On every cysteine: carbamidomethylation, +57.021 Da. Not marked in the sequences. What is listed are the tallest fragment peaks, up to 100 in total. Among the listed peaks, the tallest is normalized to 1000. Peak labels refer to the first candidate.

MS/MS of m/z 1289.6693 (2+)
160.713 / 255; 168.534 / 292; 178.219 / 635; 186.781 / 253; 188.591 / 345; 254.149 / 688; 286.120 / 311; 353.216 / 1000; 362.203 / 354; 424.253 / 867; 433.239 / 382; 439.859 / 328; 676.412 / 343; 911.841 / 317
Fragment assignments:
  254.15 b2
  353.22 b3
  362.20 y3
  424.25 b4
  433.24 y4
Candidate sequences:
#1 (+26.02)-INVALSESTSKLDEVVVMGFASQK | 0.40
#2 other | 0.60
Neutral mass: 2577.324 Da

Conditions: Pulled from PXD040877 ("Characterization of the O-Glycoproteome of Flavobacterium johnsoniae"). Sampled organism(s): Flavobacterium johnsoniae UW101. Recorded for this sample: strain: UW101; material: soluble fraction; extract: SDS-PAGE gel bands, trypsin digest. Cleavage enzyme: trypsin. Run on Orbitrap Fusion Lumos.